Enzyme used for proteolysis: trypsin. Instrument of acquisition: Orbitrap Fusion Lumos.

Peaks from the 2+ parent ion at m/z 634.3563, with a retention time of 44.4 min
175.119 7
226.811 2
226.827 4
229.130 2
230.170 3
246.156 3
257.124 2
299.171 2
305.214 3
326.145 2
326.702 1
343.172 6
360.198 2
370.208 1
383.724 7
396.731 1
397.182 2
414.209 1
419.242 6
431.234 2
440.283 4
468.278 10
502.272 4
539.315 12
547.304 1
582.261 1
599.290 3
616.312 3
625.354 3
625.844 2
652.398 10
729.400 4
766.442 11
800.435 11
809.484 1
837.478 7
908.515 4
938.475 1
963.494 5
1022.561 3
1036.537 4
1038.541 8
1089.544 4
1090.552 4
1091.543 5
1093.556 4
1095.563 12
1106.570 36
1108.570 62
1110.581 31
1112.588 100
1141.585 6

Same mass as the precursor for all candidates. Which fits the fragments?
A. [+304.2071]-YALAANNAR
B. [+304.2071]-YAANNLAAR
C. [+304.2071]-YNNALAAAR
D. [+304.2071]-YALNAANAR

Answer: D

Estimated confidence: near certain
Assignments:
175.119,y(1)
229.130,y(2)-17
246.156,y(2)
257.124,int. NAA
299.171,int. ALN
305.214,whole tag
343.172,y(3)-17
360.198,y(3)
370.208,int. ALNA
414.209,y(4)-17
431.234,y(4)
440.283,a(1)
468.278,b(1)
502.272,y(5)
539.315,b(2)
599.290,y(6)-17
616.312,y(6)
625.354,parent-18^2
625.844,parent-17^2
652.398,b(3)
729.400,y(7)
766.442,b(4)
800.435,y(8)
809.484,a(5)
837.478,b(5)
908.515,b(6)
1022.561,b(7)